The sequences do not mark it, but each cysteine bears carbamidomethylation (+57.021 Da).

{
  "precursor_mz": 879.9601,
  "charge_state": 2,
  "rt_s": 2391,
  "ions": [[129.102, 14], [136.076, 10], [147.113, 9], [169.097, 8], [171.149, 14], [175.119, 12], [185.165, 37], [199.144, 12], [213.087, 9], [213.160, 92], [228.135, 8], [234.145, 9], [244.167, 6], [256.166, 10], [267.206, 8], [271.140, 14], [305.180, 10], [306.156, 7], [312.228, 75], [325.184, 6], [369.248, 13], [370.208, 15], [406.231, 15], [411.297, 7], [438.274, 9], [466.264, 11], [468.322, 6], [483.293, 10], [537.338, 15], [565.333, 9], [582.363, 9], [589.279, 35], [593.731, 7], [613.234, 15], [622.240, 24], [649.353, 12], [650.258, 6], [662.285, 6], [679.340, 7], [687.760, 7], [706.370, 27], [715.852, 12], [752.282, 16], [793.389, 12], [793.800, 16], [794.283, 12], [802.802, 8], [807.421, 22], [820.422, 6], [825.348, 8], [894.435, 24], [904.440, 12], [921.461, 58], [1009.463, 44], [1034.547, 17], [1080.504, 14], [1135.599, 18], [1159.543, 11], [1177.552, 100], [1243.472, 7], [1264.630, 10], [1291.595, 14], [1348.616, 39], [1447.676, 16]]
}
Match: VIVVGNPAN(deam)TNCLTASK
Certainty: almost certain
Modified residues: deamidation on N9 | Chemical formula: C74H127N21O26S | Monoisotopic mass: 1757.8982 Da | Intensity explained: 61% | Cleavages seen: 14 of 16 | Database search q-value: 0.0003 | Taxon: Homo sapiens | Neutral mass: 1757.906 Da
Peak labels: y1-H2O+ = 129.102, y1+ = 147.113, int. PA = 169.097, int. VV-CO = 171.149, a2+ = 185.165, int. VV = 199.144, b2+ = 213.160, y2+ = 234.145, int. VVG = 256.166, int. VGN = 271.140, y3+ = 305.180, b3+ = 312.228, int. IVVG = 369.248, int. VVGN = 370.208, y4+ = 406.231, b4+ = 411.297, b5+ = 468.322, b6-NH3+ = 565.333, b6+ = 582.363, y11++ = 589.279, y6+ = 679.340, y7+ = 793.389, y8+ = 894.435, y9+ = 1009.463, y10+ = 1080.504, y11-H2O+ = 1159.543, y11+ = 1177.552, y12+ = 1291.595, y13+ = 1348.616, y14+ = 1447.676

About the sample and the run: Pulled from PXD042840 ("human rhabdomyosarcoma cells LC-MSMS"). Material from Homo sapiens was analysed. Digestion was done with trypsin. MS instrument: Q Exactive HF | fragmentation: HCD.